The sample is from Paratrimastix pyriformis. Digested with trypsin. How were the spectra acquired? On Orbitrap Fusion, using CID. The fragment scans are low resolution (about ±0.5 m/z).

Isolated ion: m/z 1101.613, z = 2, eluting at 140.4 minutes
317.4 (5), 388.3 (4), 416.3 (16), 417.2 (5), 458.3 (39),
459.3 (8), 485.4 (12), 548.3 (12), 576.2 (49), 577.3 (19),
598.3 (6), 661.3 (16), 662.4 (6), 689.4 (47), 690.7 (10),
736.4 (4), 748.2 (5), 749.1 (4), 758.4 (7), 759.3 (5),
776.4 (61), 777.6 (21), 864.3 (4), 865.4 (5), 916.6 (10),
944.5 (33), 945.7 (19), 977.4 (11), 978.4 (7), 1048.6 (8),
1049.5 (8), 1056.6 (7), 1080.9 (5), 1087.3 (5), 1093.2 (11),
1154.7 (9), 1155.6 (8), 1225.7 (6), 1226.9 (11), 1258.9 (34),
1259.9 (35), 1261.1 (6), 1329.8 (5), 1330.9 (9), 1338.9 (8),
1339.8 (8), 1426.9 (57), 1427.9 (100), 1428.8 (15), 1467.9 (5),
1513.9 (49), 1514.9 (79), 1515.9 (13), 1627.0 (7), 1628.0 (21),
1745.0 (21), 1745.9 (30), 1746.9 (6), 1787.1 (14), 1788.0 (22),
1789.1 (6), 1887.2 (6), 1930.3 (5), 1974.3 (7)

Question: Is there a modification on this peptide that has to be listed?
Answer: Yes, it has a TMT 6/10/11-plex tag on the N-terminus and carbamidomethylation on C3.

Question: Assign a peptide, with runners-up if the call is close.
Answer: [TMT6plex]-SVC[Carbamidomethyl]ISPAPLALQYDALVR
Probability correct: 0.99

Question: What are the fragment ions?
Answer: 317.4 is b1, 388.3 is a2, 416.3 is b2, 417.2 is b2 isotope, 458.3 is y4, 459.3 is y4 isotope, 548.3 is a3, 576.2 is b3, 577.3 is b3 isotope, 661.3 is a4, 689.4 is b4, 736.4 is y6, 758.4 is b5-H2O, 776.4 is b5, 777.6 is b5 isotope, 864.3 is y7, 916.6 is a7, 944.5 is b7, 945.7 is b7 isotope, 977.4 is y8, 978.4 is y8 isotope, 1048.6 is y9, 1154.7 is b9, 1155.6 is b9 isotope, 1225.7 is b10, 1258.9 is y11, 1329.8 is y12, 1338.9 is b11, 1339.8 is b11 isotope, 1426.9 is y13, 1513.9 is y14, 1627.0 is y15, 1745.0 is b14, 1787.1 is y16, 1788.0 is a15

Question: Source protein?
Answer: HECT E3 ubiquitin ligase (PAPYR_11101, A0ABQ8U8Q8), residues 589 to 606 (other genes whose proteins hold it: 1).